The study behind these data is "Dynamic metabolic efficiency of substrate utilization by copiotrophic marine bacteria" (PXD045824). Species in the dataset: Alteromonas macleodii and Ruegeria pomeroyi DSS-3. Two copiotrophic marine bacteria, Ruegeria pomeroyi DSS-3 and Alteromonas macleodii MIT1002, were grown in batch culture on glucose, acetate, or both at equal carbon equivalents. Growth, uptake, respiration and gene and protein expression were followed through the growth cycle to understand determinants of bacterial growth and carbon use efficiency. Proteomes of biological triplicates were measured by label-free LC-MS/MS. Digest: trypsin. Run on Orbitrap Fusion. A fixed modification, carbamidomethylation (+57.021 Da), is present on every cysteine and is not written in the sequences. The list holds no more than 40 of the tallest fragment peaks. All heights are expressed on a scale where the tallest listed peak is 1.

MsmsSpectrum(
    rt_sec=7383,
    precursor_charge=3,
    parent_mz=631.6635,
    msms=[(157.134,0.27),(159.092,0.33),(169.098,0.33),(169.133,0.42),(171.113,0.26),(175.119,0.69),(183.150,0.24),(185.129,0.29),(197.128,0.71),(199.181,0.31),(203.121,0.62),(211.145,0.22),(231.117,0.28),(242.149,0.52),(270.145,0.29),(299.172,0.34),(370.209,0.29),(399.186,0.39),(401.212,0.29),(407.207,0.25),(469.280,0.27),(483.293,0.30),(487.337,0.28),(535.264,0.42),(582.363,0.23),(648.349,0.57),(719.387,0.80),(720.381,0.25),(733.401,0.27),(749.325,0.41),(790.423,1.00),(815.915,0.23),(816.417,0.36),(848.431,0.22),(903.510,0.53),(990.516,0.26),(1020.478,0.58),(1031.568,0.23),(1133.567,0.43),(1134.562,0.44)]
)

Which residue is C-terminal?
Arginine (R)

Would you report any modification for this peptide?
No reportable modification.

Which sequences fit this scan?
MVFDQQLQLAALQMTR
Confidence in the match: 0.99

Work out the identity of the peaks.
{"y1": 175.119, "a2": 203.121, "b2": 231.117, "internal QQL": 370.209, "y3": 407.207, "y4": 535.264, "y5": 648.349, "y6": 719.387, "b6": 749.325, "y7": 790.423, "y8": 903.510, "y9": 1031.568}
Further peaks fit a co-eluting peptide: VAIAAGVPVIPATEVLGDDMDAIRK (4+, m/z 631.10): b2 171.113, b6 483.293, y4 487.337, b7 582.363, y6 733.401, y7 848.431, y9 1020.478, y10 1133.567